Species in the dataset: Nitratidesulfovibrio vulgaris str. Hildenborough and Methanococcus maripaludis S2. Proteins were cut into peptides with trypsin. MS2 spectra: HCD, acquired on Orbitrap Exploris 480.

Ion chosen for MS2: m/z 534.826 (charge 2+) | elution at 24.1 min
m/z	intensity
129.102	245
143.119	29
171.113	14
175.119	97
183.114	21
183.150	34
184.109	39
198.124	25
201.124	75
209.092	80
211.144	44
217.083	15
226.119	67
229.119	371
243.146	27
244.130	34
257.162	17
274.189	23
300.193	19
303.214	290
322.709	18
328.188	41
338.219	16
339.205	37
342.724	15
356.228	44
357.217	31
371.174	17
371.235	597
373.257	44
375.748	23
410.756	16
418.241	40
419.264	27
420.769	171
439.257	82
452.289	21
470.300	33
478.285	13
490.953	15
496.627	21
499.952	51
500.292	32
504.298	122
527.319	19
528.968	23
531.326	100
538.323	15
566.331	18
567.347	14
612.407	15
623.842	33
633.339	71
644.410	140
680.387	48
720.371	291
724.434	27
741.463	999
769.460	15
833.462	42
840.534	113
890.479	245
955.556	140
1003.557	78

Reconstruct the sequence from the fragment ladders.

The 2+ precursor at m/z 534.826 corresponds to a neutral mass of 1067.637 Da.

y-ion series, C-terminus onward, starting at 19.018 (water plus a proton):
y1 175.119: +156.101 = R
y2 303.214: +128.095 = K
y3 418.241: +115.027 = D
y4 531.326: +113.085 = L/I
y5 644.410: +113.084 = L/I
y6 741.463: +97.053 = P
y7 840.534: +99.071 = V
y8 955.556: +115.022 = D
Gap from the last y ion to MH+: 113.09 = L/I

b-ion series, N-terminus onward, starting at 1.007 (a proton):
b2 229.119: +228.112 = maybe D + L/I, or E + V, or M + P; order not shown
b3 328.188: +99.069 = V
b5 538.323: +210.135 = maybe L/I + P; order not shown

Matched to IDVPLIDKR, 1067.634 Da calc. Telling L from I takes more than these masses.

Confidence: very strong
Labelled peaks:
y1	175.12
int(PL-CO)	183.15
a2	201.12
int(PL)	211.14
b2	229.12
int(DK)	244.13
y4-H2O^2	257.16
a3	300.19
y2	303.21
y5^2	322.71
b3	328.19
int(IDK)	357.22
y6^2	371.24
y3	418.24
y7^2	420.77
b8-NH3^2	439.26
int(LIDK)	470.30
y8^2	478.29
y4	531.33
b5	538.32
int(PLIDK)	567.35
y5	644.41
y6-NH3	724.43
y6	741.46
y7	840.53
y8	955.56
Another precursor seems to contribute: NKLDKIGISEMVVR (3+, m/z 534.64): b2 243.15, y2 274.19, b3 356.23, y3 373.26, y4 504.30, y5 633.34, y6 720.37, b7 769.46, y7 833.46, y8 890.48, y9 1003.56